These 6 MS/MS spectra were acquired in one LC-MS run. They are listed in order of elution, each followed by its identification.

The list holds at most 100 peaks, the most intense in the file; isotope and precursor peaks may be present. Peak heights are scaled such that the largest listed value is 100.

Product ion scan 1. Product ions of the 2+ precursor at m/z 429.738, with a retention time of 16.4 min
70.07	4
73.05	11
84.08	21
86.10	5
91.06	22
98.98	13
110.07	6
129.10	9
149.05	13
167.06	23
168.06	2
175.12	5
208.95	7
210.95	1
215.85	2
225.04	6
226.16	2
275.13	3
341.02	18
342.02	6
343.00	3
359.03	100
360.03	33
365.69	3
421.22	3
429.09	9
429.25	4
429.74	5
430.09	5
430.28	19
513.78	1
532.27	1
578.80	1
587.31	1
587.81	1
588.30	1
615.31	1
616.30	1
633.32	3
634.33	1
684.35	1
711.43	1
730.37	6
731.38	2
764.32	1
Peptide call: KPTVEER (confidence 90%)
Modifications: none
Backbone bonds with an ion: 4 of 6
Taxon: Mus musculus
Measured neutral mass: 857.461 Da
Fragment ions:
ion	m/z
y(1)	175.12
y(4)	532.27
y(5)	633.32
y(6)	730.37
y(6)++	365.69
b(2)	226.16
b(6)	684.35
y(5)-H2O	615.31
prec-NH3++	421.22
prec++	429.74
immonium P	70.07
immonium K-NH3	84.08
y(5) 13C	634.33
y(6) 13C	731.38

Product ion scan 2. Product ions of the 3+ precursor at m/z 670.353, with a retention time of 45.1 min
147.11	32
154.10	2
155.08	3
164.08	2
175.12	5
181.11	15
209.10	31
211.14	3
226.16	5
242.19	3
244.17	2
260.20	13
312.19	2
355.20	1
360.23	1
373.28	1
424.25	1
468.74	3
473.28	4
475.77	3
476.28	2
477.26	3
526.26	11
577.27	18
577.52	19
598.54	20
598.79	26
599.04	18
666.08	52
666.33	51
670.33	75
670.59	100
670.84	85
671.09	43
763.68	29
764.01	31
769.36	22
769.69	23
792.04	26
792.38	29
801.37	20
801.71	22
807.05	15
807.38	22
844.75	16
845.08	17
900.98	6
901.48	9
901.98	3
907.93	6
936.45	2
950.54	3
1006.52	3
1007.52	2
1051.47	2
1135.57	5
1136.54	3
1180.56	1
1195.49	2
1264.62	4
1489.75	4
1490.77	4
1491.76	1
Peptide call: HAPLTPKEEEYLQAQVR (confidence 90%)
Modifications: none
Backbone bonds with an ion: 7 of 16
Taxon: Mus musculus
Measured neutral mass: 2008.037 Da
Fragment ions:
ion	m/z
y(1)	175.12
y(4)	473.28
y(8)	1006.52
y(9)	1135.57
y(10)	1264.62
y(12)	1489.75
y(15)++	900.98
b(2)	209.10
a(2)	181.11
y(15)++ 13C	901.48
y(15)++ 13C2	901.98
y(8) 13C	1007.52
y(12) 13C	1490.77
y(12) 13C2	1491.76

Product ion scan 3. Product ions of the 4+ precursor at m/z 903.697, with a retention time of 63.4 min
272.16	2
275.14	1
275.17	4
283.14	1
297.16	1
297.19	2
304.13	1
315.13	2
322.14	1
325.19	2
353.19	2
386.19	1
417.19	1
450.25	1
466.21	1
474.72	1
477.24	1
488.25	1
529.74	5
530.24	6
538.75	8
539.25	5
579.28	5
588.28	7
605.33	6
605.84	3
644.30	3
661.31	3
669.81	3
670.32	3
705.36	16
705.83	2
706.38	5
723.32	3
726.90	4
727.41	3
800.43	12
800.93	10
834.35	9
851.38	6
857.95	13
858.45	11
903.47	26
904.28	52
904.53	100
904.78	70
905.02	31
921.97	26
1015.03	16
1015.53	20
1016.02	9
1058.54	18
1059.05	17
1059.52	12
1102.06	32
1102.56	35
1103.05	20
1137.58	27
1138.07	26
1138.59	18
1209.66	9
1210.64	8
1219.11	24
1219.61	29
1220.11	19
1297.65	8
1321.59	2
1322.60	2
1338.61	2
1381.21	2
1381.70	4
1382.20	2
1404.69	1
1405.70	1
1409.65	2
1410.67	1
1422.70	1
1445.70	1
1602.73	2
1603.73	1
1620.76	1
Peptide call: QSPWHSQPAGVYASSSVQDFSRPPPQLLSTSNR (confidence 90%)
Modifications: none
Backbone bonds with an ion: 15 of 32
Taxon: Mus musculus
Measured neutral mass: 3610.759 Da
Fragment ions:
ion	m/z
y(4)	477.24
y(11)	1209.66
y(11)++	605.33
y(13)++	726.90
y(14)++	800.43
y(15)++	857.95
y(16)++	921.97
y(18)++	1015.03
y(19)++	1058.54
y(20)++	1102.06
y(21)++	1137.58
y(22)++	1219.11
y(26)++	1381.21
b(6)	723.32
b(7)	851.38
b(8)++	474.72
b(10)++	538.75
b(11)++	588.28
b(12)	1338.61
b(12)++	669.81
b(13)	1409.65
b(7)-NH3	834.35
b(7)-H2O++	417.19
b(10)-H2O++	529.74
b(10)-NH3++	530.24
b(11)-H2O++	579.28
b(12)-NH3	1321.59
b(12)-NH3++	661.31
internal QPA	297.16
internal YAS-H2O	304.13
internal YAS	322.14
internal PAGV	325.19
internal PAGVY	488.25
b(10)++ 13C	539.25
y(11)++ 13C	605.84
b(12)++ 13C	670.32
y(14)++ 13C	800.93
y(15)++ 13C	858.45
y(18)++ 13C	1015.53
y(18)++ 13C2	1016.02
y(19)++ 13C	1059.05
y(20)++ 13C	1102.56
y(20)++ 13C2	1103.05
y(22)++ 13C	1219.61
y(22)++ 13C2	1220.11
b(12)-NH3 13C	1322.60
y(26)++ 13C	1381.70
y(26)++ 13C2	1382.20

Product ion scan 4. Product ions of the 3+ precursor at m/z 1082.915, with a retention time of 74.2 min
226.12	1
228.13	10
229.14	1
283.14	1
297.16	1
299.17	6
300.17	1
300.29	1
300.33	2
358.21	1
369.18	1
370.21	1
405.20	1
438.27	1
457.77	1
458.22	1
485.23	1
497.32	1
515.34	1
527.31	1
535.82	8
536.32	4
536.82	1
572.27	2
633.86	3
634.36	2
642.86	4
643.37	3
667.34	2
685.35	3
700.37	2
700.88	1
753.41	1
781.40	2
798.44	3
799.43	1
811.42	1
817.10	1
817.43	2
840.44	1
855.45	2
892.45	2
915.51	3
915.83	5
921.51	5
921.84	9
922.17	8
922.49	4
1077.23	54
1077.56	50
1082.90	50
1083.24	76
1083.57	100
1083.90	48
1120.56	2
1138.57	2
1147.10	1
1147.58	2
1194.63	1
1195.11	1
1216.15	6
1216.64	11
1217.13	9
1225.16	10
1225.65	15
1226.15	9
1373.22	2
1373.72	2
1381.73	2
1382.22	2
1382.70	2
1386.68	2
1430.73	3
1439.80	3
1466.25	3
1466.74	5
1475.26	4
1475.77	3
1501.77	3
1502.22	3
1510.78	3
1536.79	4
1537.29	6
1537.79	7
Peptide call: NLAADSLLPTLLEQAAPEDVDRRNEALRR (confidence 90%)
Modifications: none
Backbone bonds with an ion: 13 of 28
Measured neutral mass: 3245.723 Da
Fragment ions:
ion	m/z
y(4)	515.34
y(7)++	457.77
y(8)++	535.82
y(10)++	642.86
y(11)++	700.37
y(21)++	1225.16
y(24)++	1381.73
b(2)	228.13
b(3)	299.17
b(4)	370.21
b(5)	485.23
b(6)	572.27
b(7)	685.35
b(8)	798.44
b(28)++	1536.79
y(8)-NH3++	527.31
y(10)-H2O++	633.86
y(11)-NH3	1382.70
y(12)-H2O	1510.78
y(14)-NH3++	840.44
y(21)-H2O++	1216.15
y(21)-NH3++	1216.64
y(24)-NH3++	1373.22
y(25)-NH3++	1430.73
y(26)-NH3++	1466.25
y(27)-NH3++	1501.77
b(7)-H2O	667.34
b(8)-NH3	781.40
prec-NH3+++	1077.23
prec+++	1082.90
internal AAPE	369.18
b(2) 13C	229.14
b(3) 13C	300.17
y(8)++ 13C	536.32
y(8)++ 13C2	536.82
y(10)++ 13C	643.37
y(11)++ 13C	700.88
prec-NH3+++ 13C	1077.56
prec+++ 13C	1083.24
prec+++ 13C2	1083.57
prec+++ 13C3	1083.90
y(21)++ 13C	1225.65
y(21)++ 13C2	1226.15
y(24)-NH3++ 13C	1373.72
y(24)++ 13C	1382.22
b(28)++ 13C	1537.29
b(28)++ 13C2	1537.79

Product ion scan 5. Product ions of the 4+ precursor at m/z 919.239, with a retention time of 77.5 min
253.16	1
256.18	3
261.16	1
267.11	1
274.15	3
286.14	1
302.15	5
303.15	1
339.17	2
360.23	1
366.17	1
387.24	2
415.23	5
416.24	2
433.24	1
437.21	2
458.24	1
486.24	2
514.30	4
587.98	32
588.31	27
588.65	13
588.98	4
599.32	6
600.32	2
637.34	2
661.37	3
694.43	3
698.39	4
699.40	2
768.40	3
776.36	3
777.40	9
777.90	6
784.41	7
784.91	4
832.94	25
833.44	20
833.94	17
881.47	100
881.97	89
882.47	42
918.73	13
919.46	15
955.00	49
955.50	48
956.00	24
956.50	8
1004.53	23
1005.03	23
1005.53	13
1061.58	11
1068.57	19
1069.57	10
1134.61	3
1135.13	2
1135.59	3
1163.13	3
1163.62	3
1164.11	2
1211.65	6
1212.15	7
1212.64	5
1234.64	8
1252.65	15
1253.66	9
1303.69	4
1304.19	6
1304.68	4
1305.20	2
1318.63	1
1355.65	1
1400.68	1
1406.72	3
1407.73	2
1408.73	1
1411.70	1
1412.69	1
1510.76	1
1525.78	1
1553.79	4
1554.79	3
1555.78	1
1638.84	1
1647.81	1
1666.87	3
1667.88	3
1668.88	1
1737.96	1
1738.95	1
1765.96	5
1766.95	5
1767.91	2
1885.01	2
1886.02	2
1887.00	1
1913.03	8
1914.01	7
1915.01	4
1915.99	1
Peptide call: VRPVLEGESTPSPGFLVFPPGPAGPSDRPTGLSLSR (confidence 90%)
Modifications: none
Backbone bonds with an ion: 12 of 35
Measured neutral mass: 3672.927 Da
Fragment ions:
ion	m/z
y(16)++	784.41
y(17)++	832.94
y(18)++	881.47
y(18)+++	587.98
y(19)++	955.00
y(20)++	1004.53
y(22)++	1134.61
y(23)++	1163.13
y(24)++	1211.65
y(26)++	1303.69
b(2)	256.18
b(6)	694.43
b(10)	1068.57
b(12)	1252.65
b(14)	1406.72
b(15)	1553.79
b(15)++	777.40
b(16)	1666.87
b(17)	1765.96
b(18)	1913.03
b(12)-H2O	1234.64
b(15)-H2O++	768.40
a(17)	1737.96
a(18)	1885.01
internal FL	261.16
internal STP	286.14
internal PGF	302.15
internal PSPG	339.17
internal FLV	360.23
internal PGFL	415.23
internal PSPGF	486.24
internal PGFLV	514.30
internal PSPGFL	599.32
internal PGFLVF	661.37
internal PGF 13C	303.15
internal PGFL 13C	416.24
y(18)+++ 13C	588.31
y(18)+++ 13C2	588.65
y(18)+++ 13C3	588.98
internal PSPGFL 13C	600.32
b(15)++ 13C	777.90
y(16)++ 13C	784.91
y(17)++ 13C	833.44
y(17)++ 13C2	833.94
y(18)++ 13C	881.97
y(18)++ 13C2	882.47
y(19)++ 13C	955.50
y(19)++ 13C2	956.00
y(19)++ 13C3	956.50
y(20)++ 13C	1005.03
y(20)++ 13C2	1005.53
b(10) 13C	1069.57
y(24)++ 13C	1212.15
y(24)++ 13C2	1212.64
b(12) 13C	1253.66
y(26)++ 13C	1304.19
y(26)++ 13C2	1304.68
b(15) 13C	1554.79
b(16) 13C	1667.88
b(16) 13C2	1668.88
a(17) 13C	1738.95
b(17) 13C	1766.95
a(18) 13C	1886.02
b(18) 13C	1914.01
b(18) 13C2	1915.01

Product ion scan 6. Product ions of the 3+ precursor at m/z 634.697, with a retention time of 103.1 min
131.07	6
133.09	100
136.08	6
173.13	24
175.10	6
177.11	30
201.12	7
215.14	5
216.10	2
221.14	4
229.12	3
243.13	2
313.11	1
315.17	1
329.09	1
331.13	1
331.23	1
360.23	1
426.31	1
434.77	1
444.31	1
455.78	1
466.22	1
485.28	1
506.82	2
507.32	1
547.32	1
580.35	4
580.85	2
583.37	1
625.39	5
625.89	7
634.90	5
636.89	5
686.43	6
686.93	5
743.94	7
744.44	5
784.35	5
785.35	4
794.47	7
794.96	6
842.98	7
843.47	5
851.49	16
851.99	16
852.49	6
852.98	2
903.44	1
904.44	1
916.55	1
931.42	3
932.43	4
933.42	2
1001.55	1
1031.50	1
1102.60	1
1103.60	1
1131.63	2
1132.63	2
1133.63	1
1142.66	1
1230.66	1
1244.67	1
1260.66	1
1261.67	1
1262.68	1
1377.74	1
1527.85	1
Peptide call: SLNTDVLFGLLREVVAR (confidence 90%)
Modifications: none
Backbone bonds with an ion: 7 of 16
Measured neutral mass: 1901.069 Da
Fragment ions:
ion	m/z
y(9)++	506.82
y(10)++	580.35
y(11)++	636.89
y(12)++	686.43
y(13)++	743.94
y(14)++	794.47
y(15)++	851.49
b(2)	201.12
b(3)	315.17
y(10)-NH3	1142.66
y(15)-NH3++	842.98
a(2)	173.13
internal NTD-H2O	313.11
internal NTD	331.13
y(9)++ 13C	507.32
y(10)++ 13C	580.85
y(12)++ 13C	686.93
y(13)++ 13C	744.44
y(14)++ 13C	794.96
y(15)-NH3++ 13C	843.47
y(15)++ 13C	851.99
y(15)++ 13C2	852.49
y(15)++ 13C3	852.98

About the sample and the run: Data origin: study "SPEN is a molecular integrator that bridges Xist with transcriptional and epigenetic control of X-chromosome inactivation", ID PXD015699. The origin of the sample is Mus musculus. Enzyme used for proteolysis: trypsin. Tandem mass spectra were obtained on Q Exactive HF-X by means of HCD fragmentation.